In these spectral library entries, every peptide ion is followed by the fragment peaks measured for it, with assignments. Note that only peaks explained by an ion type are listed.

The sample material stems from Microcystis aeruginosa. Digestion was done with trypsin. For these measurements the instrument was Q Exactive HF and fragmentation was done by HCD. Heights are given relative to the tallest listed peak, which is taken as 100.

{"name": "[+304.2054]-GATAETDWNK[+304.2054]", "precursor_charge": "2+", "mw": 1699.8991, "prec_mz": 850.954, "mzs": [159.092,305.209,362.230,405.274,433.268,451.315,516.306,534.317,565.359,605.352,734.394,751.437,950.467], "intensities": [34,67,81,39,81,100,14,30,31,33,47,43,78], "annotation": ["imm(W)","intact tag","b1","a2","b2","y1","b3-18","b3","y2","b4","b5","y3","b7"]}
Reliability: almost certain, 99%

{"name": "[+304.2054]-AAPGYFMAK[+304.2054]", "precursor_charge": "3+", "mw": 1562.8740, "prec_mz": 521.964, "mzs": [104.053,136.076,305.210,318.144,376.246,419.290,447.283,451.315,601.358,653.393,736.424,764.420,883.492,911.486], "intensities": [41,100,24,7,73,13,90,75,57,17,23,39,5,12], "annotation": ["imm(M)","imm(Y)","intact tag","int PGY","b1","a2","b2","y1","b4","y3","a5","b5","a6","b6"]}
Reliability: almost certain, 98%

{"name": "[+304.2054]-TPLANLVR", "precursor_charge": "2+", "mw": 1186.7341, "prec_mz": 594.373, "mzs": [112.087,158.092,175.119,257.160,305.209,378.260,387.271,406.254,572.357,616.391,687.430,765.462,782.484,801.475,914.549], "intensities": [7,17,100,7,43,5,7,25,16,12,7,6,42,30,6], "annotation": ["imm(R-17)","y1-17","y1","y2-17","intact tag","a1","y3","b1","y5","b3","b4","y7-17","y7","b5","b6"]}
Reliability: almost certain, 98%